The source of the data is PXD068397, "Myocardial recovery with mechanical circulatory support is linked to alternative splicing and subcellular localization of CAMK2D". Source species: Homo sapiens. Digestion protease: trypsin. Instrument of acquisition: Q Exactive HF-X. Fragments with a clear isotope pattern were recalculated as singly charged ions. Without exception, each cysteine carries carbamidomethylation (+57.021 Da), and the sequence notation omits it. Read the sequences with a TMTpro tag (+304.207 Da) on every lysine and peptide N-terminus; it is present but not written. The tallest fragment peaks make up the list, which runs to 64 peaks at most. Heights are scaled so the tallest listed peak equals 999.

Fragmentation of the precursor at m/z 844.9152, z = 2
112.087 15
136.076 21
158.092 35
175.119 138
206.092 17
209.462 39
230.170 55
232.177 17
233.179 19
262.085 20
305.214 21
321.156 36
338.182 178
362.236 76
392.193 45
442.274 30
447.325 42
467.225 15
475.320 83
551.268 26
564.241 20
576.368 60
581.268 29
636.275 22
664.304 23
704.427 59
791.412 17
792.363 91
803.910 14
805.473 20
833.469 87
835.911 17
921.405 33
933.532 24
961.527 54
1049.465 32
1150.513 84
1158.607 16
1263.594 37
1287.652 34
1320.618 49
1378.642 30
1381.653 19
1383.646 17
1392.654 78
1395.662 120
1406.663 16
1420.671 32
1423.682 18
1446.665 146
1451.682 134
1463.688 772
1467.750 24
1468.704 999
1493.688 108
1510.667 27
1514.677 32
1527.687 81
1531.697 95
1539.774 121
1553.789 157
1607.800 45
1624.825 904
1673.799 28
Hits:
  GITQEQM[Dioxidation]NEFR (prob. 0.40)
Measured neutral mass: 1687.816 Da
Annotation:
112.087 15 R-NH3 immonium
136.076 21 ?
158.092 35 y1-NH3
175.119 138 y1
206.092 17 ?
209.462 39 ?
230.170 55 ?
232.177 17 ?
233.179 19 ?
262.085 20 ?
305.214 21 whole tag
321.156 36 ?
338.182 178 ?
362.236 76 b1
392.193 45 ?
442.274 30 ?
447.325 42 a2
467.225 15 ?
475.320 83 b2
551.268 26 ?
564.241 20 ?
576.368 60 b3
581.268 29 ?
636.275 22 ?
664.304 23 y10 2+
704.427 59 b4
791.412 17 ?
792.363 91 ?
803.910 14 ?
805.473 20 a5
833.469 87 b5
835.911 17 precursor-H2O 2+
921.405 33 ?
933.532 24 a6
961.527 54 b6
1049.465 32 ?
1150.513 84 ?
1158.607 16 ?
1263.594 37 ?
1287.652 34 ?
1320.618 49 ?
1378.642 30 ?
1381.653 19 ?
1383.646 17 ?
1392.654 78 ?
1395.662 120 ?
1406.663 16 ?
1420.671 32 ?
1423.682 18 ?
1446.665 146 ?
1451.682 134 ?
1463.688 772 ?
1467.750 24 ?
1468.704 999 ?
1493.688 108 ?
1510.667 27 ?
1514.677 32 ?
1527.687 81 ?
1531.697 95 ?
1539.774 121 ?
1553.789 157 ?
1607.800 45 ?
1624.825 904 ?
1673.799 28 ?